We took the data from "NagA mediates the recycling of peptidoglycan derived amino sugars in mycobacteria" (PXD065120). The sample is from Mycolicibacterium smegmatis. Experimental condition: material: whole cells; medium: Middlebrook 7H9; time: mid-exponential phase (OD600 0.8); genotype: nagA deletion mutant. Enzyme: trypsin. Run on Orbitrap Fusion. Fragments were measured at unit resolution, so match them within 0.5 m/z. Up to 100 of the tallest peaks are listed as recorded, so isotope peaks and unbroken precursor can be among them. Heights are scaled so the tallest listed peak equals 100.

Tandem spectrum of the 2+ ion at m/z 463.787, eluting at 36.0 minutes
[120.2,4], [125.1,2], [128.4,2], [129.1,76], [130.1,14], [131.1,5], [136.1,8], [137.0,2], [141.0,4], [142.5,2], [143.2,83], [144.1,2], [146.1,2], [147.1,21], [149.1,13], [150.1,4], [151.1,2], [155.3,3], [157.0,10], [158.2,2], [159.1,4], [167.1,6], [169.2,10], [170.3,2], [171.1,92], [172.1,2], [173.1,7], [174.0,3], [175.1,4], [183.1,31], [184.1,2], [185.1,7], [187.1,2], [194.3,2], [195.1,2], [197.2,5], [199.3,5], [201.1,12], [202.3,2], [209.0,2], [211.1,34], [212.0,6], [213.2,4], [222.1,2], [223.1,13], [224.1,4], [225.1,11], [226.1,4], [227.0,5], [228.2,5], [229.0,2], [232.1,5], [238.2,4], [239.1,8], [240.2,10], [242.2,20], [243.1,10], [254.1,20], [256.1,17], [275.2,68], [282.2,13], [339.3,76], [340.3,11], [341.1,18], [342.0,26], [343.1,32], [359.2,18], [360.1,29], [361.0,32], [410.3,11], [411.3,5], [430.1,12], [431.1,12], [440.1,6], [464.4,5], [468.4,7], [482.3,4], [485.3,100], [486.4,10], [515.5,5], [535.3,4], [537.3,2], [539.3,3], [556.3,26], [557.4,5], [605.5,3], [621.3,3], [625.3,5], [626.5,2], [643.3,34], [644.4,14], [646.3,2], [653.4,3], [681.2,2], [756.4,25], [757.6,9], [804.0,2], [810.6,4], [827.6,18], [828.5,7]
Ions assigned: 147.1 y1, 275.2 y2, 485.3 y4, 556.3 y5, 643.3 y6, 756.4 y7, 827.6 y8, 171.1 b2, 129.1 y1-H2O, 468.4 y4-NH3, 625.3 y6-H2O, 143.2 a2, 486.4 y4 isotope, 557.4 y5 isotope, 644.4 y6 isotope, 757.6 y7 isotope, 828.5 y8 isotope
Best candidate: VALSAPLKQ (99%)
Modified residues: none; Formula: C42H75N11O12; Explained intensity: 45%; Cleavages seen: 7 of 8; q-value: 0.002; Protein match: Chaperonin GroEL 2 (groEL2, A0QQU5); Location: 442-450; Taxon: Mycolicibacterium smegmatis; Neutral mass: 925.559 Da; Termini: one end was not made by the enzyme; Order not shown by the fragments: P6-L7